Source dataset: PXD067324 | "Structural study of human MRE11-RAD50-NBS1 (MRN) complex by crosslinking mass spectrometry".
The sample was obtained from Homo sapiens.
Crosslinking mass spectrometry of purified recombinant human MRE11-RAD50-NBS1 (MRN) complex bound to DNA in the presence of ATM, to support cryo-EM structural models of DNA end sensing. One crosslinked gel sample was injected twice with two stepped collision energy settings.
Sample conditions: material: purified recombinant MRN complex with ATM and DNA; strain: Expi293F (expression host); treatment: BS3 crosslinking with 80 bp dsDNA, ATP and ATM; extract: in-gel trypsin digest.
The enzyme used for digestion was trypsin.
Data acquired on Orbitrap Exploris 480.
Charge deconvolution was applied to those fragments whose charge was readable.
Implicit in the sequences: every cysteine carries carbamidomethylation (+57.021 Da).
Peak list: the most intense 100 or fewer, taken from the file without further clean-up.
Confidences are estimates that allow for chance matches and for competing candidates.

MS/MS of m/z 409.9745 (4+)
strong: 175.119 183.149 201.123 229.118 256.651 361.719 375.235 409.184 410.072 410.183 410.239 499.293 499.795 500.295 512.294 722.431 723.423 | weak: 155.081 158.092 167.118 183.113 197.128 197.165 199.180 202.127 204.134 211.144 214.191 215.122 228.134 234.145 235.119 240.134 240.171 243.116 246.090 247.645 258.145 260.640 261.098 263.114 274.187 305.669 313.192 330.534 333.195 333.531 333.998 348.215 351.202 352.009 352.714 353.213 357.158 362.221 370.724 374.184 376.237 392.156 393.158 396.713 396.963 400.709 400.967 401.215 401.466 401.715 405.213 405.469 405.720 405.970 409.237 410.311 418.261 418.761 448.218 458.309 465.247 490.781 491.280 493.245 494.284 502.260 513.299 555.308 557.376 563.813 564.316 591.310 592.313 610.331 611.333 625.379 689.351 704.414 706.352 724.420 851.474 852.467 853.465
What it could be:
  KM(ox)NM(ox)HKIPLHTVR, probability 85%
  KMNM(ox)H(ox)KIPLHTVR, probability 15%
These differ only in where the modification sits.
Modifications: oxidation on M2 and oxidation on M4
Theoretical neutral mass: 1635.8701 Da
Matched intensity: 28%
Cleavages seen: 7 of 12
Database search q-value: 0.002
Source protein: Double-strand break repair protein MRE11 (MRE11, P49959)
Organism: Homo sapiens
Peak assignments, assuming the first: 175.119 (y1), 274.187 (y2), 375.235 (y3), 512.294 (y4), 256.651 (y4(2+)), 625.379 (y5), 313.192 (y5(2+)), 722.431 (y6), 361.719 (y6(2+)), 418.261 (y7(2+)), 158.092 (y1-NH3), 494.284 (y4-H2O), 247.645 (y4-H2O(2+)), 704.414 (y6-H2O), 352.714 (y6-H2O(2+)), 405.469 (precursor-H2O(4+)), 405.720 (precursor-NH3(4+)), 353.213 (y6-H2O(2+) 13C), 362.221 (y6(2+) 13C), 376.237 (y3 13C), 405.970 (precursor-NH3(4+) 13C), 418.761 (y7(2+) 13C), 513.299 (y4 13C)